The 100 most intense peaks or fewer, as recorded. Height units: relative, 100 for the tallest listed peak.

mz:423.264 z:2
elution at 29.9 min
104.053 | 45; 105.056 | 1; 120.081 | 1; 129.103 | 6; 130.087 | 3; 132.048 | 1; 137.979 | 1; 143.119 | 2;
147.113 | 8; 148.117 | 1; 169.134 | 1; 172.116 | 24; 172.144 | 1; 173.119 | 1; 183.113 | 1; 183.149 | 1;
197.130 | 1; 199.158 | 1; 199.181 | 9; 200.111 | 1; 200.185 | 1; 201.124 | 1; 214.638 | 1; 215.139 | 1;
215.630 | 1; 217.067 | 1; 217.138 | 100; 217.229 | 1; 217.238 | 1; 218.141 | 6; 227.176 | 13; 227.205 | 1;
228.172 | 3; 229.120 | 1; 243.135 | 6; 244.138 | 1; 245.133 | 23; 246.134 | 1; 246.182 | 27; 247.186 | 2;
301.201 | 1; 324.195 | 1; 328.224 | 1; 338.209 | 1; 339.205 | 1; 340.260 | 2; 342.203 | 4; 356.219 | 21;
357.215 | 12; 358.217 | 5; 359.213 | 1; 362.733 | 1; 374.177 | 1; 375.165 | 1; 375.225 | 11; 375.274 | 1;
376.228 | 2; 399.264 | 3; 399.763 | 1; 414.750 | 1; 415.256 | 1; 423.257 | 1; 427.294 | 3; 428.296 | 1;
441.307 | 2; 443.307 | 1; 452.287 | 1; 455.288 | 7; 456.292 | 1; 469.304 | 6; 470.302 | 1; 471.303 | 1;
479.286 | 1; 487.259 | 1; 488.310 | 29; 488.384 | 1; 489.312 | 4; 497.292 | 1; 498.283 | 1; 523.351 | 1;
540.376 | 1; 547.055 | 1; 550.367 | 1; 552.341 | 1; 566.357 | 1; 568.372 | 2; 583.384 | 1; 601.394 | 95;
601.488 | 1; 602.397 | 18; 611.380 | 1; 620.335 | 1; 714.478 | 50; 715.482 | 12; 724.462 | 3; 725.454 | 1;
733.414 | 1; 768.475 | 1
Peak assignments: 147.113 [y(1) +K]; 246.182 [y(2) +V]; 375.225 [y(3) +E]; 488.310 [y(4) +L]; 601.394 [y(5) +L]; 301.201 [y(5)^2]; 714.478 [y(6) +L]; 245.133 [b(2) +ML]; 129.103 [y(1)-18]; 130.087 [y(1)-17]; 228.172 [y(2)-18]; 357.215 [y(3)-18]; 470.302 [y(4)-18]; 583.384 [y(5)-18]; 217.138 [a(2)]; 414.750 [precursor-17^2]; 199.181 [internal LL-28]; 201.124 [internal EV-28]; 215.139 [internal LE-28]; 227.176 [internal LL]; 229.120 [internal EV]; 243.135 [internal LE]; 324.195 [internal LEV-18]; 338.209 [internal LLE-18]; 340.260 [internal LLL]; 342.203 [internal LEV]; 356.219 [internal LLE]; 455.288 [internal LLEV]; 469.304 [internal LLLE]; 104.053 [imm. M]; 105.056 [imm. M isotope]; 148.117 [y(1) isotope]; 200.185 [internal LL-28 isotope]; 218.141 [a(2) isotope]; 244.138 [internal LE isotope]; 246.134 [b(2) isotope]; 247.186 [y(2) isotope]; 358.217 [y(3)-18 isotope]; 376.228 [y(3) isotope]; 456.292 [internal LLEV isotope]; 471.303 [y(4)-18 isotope]; 489.312 [y(4) isotope]; 602.397 [y(5) isotope]; 715.482 [y(6) isotope]
Ranking:
1. MLLLEVK, 0.99
Intensity explained: 90% | Taxon: Methanococcus maripaludis | Precursor neutral mass: 844.513 Da

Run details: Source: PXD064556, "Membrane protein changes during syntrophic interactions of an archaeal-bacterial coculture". The study's record names Nitratidesulfovibrio vulgaris str. Hildenborough and Methanococcus maripaludis S2. The sample: material: whole cells; medium: CCMA medium, anaerobic, 37 °C; time: stationary phase. The sample was digested using trypsin. Which instrument and fragmentation? Orbitrap Exploris 480 and HCD.